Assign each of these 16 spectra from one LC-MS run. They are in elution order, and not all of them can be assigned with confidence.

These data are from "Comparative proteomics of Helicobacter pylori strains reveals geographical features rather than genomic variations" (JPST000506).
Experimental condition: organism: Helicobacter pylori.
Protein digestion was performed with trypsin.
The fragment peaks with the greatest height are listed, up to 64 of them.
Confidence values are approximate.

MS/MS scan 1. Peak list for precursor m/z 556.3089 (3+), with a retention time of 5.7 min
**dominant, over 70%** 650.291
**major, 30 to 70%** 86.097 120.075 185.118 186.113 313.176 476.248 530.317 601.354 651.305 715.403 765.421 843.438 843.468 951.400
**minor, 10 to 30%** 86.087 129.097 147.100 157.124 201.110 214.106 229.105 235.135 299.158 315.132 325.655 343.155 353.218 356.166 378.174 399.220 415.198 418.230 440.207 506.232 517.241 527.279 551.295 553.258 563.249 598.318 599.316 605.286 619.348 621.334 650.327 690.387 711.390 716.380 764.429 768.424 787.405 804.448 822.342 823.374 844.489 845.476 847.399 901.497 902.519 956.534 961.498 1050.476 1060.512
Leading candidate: ALNALN[Deamidated]IIGANALELR
Probability correct: 0.20
Not ruled out: ALNALN[Deamidated]LLGANALELR - 0.20; ALN[Deamidated]ALNIIGANALELR - 0.15; anything else - 0.45
Observed mass: 1665.905 Da
Peak labels (first sequence):
mz,ion
530.317,y4
86.097,imm(L/I)
601.354,y5
843.468,y8
715.403,y6
711.390,b7
956.534,y9
598.318,b6
768.424,y7-H2O

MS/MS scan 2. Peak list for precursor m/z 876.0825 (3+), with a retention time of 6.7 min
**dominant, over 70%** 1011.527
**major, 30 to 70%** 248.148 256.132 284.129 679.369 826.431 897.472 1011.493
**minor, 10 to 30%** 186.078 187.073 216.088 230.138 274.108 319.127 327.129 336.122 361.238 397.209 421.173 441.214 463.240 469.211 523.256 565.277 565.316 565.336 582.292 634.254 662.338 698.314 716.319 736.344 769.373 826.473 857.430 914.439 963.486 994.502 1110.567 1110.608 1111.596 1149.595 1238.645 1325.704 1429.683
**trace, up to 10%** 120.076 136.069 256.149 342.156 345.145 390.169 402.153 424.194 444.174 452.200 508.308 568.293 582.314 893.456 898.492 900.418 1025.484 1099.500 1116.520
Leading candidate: ANPWLGNFAAGNSSQVNAFNGFITK with an M+1 precursor
Probability correct: 0.40
Not ruled out: ANPWLGNFAAGN[Deamidated]SSQVNAFNGFITK - 0.25; ANPWLGN[Deamidated]FAAGNSSQVNAFNGFITK - 0.10; anything else - 0.25
Observed mass: 2625.226 Da (M+1 peak)
Peak labels (first sequence):
mz,ion
1011.527,y9
826.431,y7
679.369,y6
897.472,y8
565.277,b5-NH3
1110.608,y10
565.336,y5
361.238,y3
469.211,b4
1238.645,y11
1325.704,y12
736.344,b7-NH3
994.502,y9-NH3
662.338,y6-NH3
900.418,b8
508.308,y4
582.314,b5
1025.484,b10-NH3
452.200,b4-NH3

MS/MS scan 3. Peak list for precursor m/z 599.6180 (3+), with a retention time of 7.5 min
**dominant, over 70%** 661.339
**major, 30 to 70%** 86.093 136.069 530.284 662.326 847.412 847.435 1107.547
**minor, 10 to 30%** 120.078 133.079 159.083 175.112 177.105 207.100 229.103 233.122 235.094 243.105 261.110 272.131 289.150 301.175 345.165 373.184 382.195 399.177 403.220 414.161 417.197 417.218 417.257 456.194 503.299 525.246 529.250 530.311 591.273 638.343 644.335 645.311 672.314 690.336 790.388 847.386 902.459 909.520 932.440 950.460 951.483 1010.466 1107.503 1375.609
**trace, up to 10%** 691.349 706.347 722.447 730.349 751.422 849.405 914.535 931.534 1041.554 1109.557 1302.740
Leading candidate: SFLQDVPYWMLQNR
Probability correct: 0.85
Not ruled out: anything else - 0.15
Error: -21.9 ppm
Matched intensity: 27%
Observed mass: 1795.832 Da
Cleavage: one end was not made by the enzyme
Peak labels:
mz,ion
661.339,y5
847.435,y6
1107.547,y8
530.311,y4
417.218,y3
690.336,b6
591.273,b5
272.131,y2-NH3
932.440,b8-H2O
950.460,b8

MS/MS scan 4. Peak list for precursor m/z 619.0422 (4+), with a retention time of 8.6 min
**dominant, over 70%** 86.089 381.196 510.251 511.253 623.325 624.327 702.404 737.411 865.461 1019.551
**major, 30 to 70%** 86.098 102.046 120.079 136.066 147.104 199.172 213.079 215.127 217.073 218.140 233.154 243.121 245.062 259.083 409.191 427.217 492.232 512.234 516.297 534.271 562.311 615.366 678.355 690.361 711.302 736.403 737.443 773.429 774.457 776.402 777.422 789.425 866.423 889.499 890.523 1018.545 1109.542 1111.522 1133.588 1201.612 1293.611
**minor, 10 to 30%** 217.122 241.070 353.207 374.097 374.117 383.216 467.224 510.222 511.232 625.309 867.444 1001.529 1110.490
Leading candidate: unknown
Observed mass: 2472.140 Da

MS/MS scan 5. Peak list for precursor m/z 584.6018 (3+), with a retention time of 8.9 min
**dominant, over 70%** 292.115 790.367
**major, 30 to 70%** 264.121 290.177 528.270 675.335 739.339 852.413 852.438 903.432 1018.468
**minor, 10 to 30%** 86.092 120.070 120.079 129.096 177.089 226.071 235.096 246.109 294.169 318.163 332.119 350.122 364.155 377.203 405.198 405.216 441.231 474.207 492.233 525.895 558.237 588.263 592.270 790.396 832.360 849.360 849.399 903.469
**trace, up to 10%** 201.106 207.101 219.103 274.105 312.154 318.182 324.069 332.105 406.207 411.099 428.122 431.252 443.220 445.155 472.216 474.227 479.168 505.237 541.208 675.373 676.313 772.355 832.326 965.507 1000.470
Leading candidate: [Carbamidomethyl]-SFLSNQDLDFSFFK
Probability correct: 0.35
Not ruled out: anything else - 0.65
Observed mass: 1750.784 Da
Peak labels:
mz,ion
790.367,y6
675.335,y5
1018.468,y8
528.270,y4
492.233,b4
903.469,y7
849.360,b7
120.079,imm(F)
832.360,b7-NH3
405.216,b3
588.263,b5-H2O
772.355,y6-H2O
474.227,b4-H2O
443.220,y7-H2O++
1000.470,y8-H2O

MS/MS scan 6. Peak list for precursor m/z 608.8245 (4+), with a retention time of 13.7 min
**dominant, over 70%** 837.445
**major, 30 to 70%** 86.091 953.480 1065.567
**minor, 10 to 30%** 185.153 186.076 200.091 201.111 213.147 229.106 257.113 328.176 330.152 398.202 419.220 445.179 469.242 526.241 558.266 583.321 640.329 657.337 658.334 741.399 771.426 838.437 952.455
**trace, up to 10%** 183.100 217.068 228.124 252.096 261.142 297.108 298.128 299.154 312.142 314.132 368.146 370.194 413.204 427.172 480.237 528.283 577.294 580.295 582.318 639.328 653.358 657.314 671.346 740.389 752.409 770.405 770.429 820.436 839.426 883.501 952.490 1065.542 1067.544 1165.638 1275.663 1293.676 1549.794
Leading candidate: IVDLSEIIANAQVIDPSALAHN[Deamidated]K
Probability correct: 0.25
Not ruled out: IVDLSEIIANAQVIDPSALAHNK with an M+1 precursor - 0.15; IVDLSEIIANAQ[Deamidated]VIDPSALAHNK - 0.15; IVDLSEIIAN[Deamidated]AQVIDPSALAHNK - 0.10; anything else - 0.35
Observed mass: 2431.269 Da
Peak labels (first sequence):
mz,ion
953.480,y9
838.437,y8
741.399,y7
583.321,y5
657.337,b6
1275.663,y12-H2O
1549.794,y15
1165.638,y11
639.328,b6-H2O
770.429,b7
820.436,y8-H2O
1293.676,y12
752.409,b7-H2O
883.501,b8

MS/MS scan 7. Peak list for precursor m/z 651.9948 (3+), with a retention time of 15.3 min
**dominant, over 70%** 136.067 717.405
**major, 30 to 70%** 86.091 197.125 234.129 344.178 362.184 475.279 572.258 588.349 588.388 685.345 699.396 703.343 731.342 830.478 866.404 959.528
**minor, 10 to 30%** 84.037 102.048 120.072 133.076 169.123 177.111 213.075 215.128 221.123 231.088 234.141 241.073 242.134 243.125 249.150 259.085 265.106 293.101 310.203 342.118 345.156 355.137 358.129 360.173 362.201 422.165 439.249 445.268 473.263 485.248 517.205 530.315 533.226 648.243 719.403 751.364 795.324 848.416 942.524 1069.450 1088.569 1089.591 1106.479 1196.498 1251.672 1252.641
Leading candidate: ESYPILYEELEILQSK
Probability correct: 0.85
Not ruled out: ETYPVLYEELEILQSK - 0.05
Error: -18.3 ppm
Matched intensity: 26%
Observed mass: 1952.963 Da
Peak labels (first sequence):
mz,ion
717.405,y6
475.279,y4
572.258,b5-H2O
685.345,b6-H2O
959.528,y8
699.396,y6-H2O
848.416,b7-H2O
362.201,y3
234.141,y2
1088.569,y9
1106.479,b9-H2O

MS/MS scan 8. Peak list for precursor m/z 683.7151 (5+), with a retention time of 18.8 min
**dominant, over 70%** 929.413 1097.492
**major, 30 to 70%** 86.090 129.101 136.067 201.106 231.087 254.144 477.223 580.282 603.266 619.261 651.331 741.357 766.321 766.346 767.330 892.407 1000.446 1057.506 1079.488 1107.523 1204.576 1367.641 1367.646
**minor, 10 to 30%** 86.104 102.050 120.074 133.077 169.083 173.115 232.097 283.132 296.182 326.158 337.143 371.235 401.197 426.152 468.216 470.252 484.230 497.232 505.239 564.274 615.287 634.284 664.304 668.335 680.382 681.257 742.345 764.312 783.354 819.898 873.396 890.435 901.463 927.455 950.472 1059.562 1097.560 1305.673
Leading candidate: HTEIQESYENIDIEDLIANEPM[Oxidation]VVSMSYK with an M+1 precursor
Probability correct: 0.40
Not ruled out: anything else - 0.60
Observed mass: 3413.539 Da (M+1 peak)
Peak labels:
mz,ion
1204.576,y21-H2O++
129.101,y1-H2O
1057.506,y9
615.287,y5
664.304,b11-NH3++

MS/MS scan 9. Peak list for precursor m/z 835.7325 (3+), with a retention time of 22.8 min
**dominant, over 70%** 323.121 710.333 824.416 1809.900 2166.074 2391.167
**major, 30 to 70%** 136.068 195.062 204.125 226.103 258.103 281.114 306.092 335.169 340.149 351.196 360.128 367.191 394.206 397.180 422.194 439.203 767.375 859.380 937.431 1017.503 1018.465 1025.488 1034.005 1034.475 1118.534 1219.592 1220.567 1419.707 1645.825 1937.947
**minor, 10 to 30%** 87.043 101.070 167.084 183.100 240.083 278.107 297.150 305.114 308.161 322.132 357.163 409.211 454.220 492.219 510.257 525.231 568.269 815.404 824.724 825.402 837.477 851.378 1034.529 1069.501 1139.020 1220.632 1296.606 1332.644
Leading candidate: NPQVEQYLNSLTTH[Carbamidomethyl]LC[Carbamidomethyl]QAFGK
Probability correct: 0.75
Not ruled out: anything else - 0.25
Observed mass: 2504.176 Da
Peak labels:
mz,ion
2166.074,y18
710.333,y6
2391.167,y20
1809.900,y15
1937.947,y16
1118.534,y9
1419.707,y12
1034.005,y17++
1017.503,y8
767.375,y13++
859.380,b7
1219.592,y10
397.180,internal TTH[Carbamidomethyl]
1025.488,y17-NH3++
351.196,y3
1069.501,b9-NH3
815.404,y14-NH3++
568.269,b5
101.070,imm(Q)

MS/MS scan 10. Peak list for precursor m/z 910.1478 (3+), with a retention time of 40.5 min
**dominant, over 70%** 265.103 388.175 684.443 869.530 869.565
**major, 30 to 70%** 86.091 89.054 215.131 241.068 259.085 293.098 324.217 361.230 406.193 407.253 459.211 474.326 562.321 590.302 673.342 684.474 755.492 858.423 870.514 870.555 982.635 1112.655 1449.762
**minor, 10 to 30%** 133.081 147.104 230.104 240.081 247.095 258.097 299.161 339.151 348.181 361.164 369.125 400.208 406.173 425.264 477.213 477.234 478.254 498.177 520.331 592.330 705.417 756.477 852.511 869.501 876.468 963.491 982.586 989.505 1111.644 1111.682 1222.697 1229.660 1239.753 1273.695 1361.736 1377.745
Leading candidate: EYLALAQGIIEEEREINAPILTIK with an M+2 precursor
Probability correct: 0.40
Not ruled out: EYLALAQ[Deamidated]GIIEEEREINAPILTIK with an M+1 precursor - 0.25; EYLALAQGIIEEEREIN[Deamidated]APILTIK with an M+1 precursor - 0.20; anything else - 0.15
Observed mass: 2727.422 Da (M+2 peak)
Peak labels (first sequence):
mz,ion
869.530,y8
982.635,y9
684.474,y6
755.492,y7
474.326,y4
406.193,b3
1111.682,y10
477.234,b4
852.511,y8-NH3

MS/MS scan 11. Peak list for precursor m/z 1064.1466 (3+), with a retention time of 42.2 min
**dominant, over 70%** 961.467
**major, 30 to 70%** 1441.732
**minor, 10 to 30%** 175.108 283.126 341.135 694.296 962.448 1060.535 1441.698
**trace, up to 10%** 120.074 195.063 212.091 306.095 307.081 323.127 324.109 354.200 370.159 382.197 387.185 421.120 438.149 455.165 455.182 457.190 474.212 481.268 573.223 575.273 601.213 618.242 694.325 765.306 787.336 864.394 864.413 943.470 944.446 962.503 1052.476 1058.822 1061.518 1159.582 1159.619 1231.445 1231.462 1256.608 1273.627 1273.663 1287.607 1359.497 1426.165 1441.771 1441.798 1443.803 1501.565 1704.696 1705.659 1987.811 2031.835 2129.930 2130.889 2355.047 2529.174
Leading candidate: NPENYFAEVEQAAFTPANVVPGIGYSPDR plus a calcium ion in place of two protons (+37.947 Da), site not determined
Probability correct: 0.90
Not ruled out: none
Source protein: Catalase (katA, Q9ZKX5)
Position in protein: 302-330
Observed mass: 3189.418 Da
Peak labels:
mz,ion
961.467,y9
1441.732,y14
1060.535,y10
2031.835,b18
864.413,y8
1359.497,b11
601.213,b5-NH3
1159.619,y11
618.242,b5
1501.565,b13
694.325,y6
944.446,y9-NH3
323.127,b3-H2O
1231.462,b10
1273.663,y12
2355.047,y22
455.182,b4
765.306,b6
2130.889,b19
575.273,internal PGIGYS
943.470,y9-H2O
1256.608,y12-NH3

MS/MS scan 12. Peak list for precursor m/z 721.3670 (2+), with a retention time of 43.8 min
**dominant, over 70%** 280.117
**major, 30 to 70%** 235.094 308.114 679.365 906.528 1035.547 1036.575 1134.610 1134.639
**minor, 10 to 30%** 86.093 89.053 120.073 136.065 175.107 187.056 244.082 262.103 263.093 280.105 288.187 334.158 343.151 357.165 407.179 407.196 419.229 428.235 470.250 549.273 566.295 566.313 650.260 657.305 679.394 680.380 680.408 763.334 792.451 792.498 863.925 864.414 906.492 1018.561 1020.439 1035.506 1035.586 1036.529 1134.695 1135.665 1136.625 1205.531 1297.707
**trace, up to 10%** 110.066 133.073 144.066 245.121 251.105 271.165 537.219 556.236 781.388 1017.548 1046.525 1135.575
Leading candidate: [Carbamidomethyl]-SYVENILFMLR
Probability correct: 0.80
Not ruled out: anything else - 0.20
Observed mass: 1440.719 Da
Peak labels:
mz,ion
1134.639,y9
906.528,y7
566.313,y4
679.394,y5
1297.707,y10
407.196,b3
1017.548,y8-H2O

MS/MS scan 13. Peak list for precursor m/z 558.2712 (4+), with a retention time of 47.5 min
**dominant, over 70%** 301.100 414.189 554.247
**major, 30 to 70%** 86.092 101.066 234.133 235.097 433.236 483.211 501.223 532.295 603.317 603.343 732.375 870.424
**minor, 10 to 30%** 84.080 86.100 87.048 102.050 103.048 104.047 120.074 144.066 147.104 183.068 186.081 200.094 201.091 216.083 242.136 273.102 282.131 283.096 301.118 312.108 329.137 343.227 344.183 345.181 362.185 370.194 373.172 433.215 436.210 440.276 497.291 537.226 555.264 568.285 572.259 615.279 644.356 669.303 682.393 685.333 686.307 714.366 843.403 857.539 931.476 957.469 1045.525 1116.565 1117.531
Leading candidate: [Carbamidomethyl]-NEISAIQGMIANAQEAVAQSK
Probability correct: 0.75
Not ruled out: anything else - 0.25
Observed mass: 2229.056 Da
Peak labels:
mz,ion
554.247,b5-H2O
414.189,b3
433.236,y4
532.295,y5
603.343,y6
732.375,y7
870.424,b8
483.211,b4-H2O
501.223,b4
572.259,b5
931.476,y9
1045.525,y10
1116.565,y11
685.333,b6
301.118,b2
344.183,y3-H2O
345.181,y3-NH3
714.366,y7-H2O
283.096,b2-H2O
84.080,imm(K-NH3)
843.403,y8-NH3

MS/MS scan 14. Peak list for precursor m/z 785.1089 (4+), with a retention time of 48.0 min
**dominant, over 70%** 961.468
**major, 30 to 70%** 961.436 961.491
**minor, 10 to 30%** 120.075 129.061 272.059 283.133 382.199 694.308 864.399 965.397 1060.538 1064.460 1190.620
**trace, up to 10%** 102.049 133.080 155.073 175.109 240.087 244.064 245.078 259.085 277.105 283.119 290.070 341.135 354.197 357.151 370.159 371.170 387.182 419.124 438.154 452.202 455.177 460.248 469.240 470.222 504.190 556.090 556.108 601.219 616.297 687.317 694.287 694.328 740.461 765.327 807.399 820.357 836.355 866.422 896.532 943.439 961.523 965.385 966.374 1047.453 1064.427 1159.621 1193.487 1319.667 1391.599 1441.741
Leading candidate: unassigned
Observed mass: 3136.406 Da

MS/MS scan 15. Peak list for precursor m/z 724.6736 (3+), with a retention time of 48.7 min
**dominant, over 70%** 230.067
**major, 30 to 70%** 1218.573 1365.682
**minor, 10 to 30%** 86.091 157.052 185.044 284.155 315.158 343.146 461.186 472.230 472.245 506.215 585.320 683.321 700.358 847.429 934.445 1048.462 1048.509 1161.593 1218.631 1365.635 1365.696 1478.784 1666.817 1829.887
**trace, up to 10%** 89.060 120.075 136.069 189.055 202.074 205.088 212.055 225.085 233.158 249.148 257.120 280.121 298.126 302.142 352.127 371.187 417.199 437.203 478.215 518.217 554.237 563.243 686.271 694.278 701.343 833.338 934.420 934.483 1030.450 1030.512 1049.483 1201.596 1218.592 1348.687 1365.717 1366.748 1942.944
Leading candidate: NN[Deamidated]LYGMIFGLNSFDITSHK
Probability correct: 0.70
Not ruled out: N[Deamidated]NLYGMIFGLNSFDITSHK - 0.25
Observed mass: 2170.999 Da
Peak labels (first sequence):
mz,ion
1365.682,y12
1048.509,y9
1829.887,y16
934.445,y8
1666.817,y15
1161.593,y10
472.245,y4
700.358,y6
847.429,y7
1478.784,y13
683.321,y6-NH3
506.215,b4
1030.512,y9-H2O
1201.596,y11-NH3
563.243,b5
1218.592,y11
694.278,b6
1942.944,y17

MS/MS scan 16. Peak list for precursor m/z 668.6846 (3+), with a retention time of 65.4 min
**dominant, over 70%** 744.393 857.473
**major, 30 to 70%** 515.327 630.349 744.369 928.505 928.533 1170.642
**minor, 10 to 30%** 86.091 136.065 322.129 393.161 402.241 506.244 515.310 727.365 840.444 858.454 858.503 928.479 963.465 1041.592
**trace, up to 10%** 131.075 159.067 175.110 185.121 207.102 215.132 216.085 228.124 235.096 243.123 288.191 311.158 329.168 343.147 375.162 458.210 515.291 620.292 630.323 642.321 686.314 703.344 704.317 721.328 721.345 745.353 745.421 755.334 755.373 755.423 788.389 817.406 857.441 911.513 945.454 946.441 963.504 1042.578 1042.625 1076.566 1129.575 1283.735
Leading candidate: unidentified
Observed mass: 2003.032 Da